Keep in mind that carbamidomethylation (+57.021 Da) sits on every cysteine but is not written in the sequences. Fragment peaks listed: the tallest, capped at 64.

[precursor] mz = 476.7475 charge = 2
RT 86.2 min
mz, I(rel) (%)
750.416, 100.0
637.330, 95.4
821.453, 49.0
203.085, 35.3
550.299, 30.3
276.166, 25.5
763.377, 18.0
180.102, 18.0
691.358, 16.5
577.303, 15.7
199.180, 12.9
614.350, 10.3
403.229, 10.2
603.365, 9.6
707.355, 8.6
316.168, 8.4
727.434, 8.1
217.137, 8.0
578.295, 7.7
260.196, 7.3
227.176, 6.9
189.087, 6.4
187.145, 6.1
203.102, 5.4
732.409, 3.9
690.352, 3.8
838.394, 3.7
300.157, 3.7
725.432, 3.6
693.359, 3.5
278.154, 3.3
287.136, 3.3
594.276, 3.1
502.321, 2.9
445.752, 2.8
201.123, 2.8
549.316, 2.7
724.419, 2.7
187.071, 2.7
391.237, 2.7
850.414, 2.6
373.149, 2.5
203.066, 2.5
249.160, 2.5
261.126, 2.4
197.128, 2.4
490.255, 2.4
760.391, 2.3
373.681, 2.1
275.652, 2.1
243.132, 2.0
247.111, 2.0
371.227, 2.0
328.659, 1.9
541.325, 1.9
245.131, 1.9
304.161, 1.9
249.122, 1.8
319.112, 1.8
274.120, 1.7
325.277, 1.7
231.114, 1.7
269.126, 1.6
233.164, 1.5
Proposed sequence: MALSFVQ(+0.98)R
P(correct): 99%
Modified residues: deamidation on Q7
Elemental formula: C42H69N11O12S
Calculated mass: 951.4848 Da
Precursor error: -4.6 ppm
Matched intensity: 55%
Bonds covered: 6 of 7
From protein: COP9 signalosome complex subunit 1 (GPS1, Q13098)
Residues: 77-84
Protein's organism: Homo sapiens
Order taken from the database: Q7-R8
What each peak is: 201.123 [int(LS)], 203.085 [b2], 275.652 [y4^2+], 287.136 [y2-NH3], 304.161 [y2], 316.168 [b3], 403.229 [y3], 550.299 [y4], 637.330 [y5], 732.409 [y6-H2O], 750.416 [y6], 821.453 [y7]

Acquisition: Origin (species): Homo sapiens. Sample details: run type: fraction series; material: cell lysate tryptic digest; method: 2D SCX-RP UHPLC-MS/MS, long gradients; fraction: SCX 20 mM salt step. The proteins underwent trypsin digestion. Frag. method: HCD.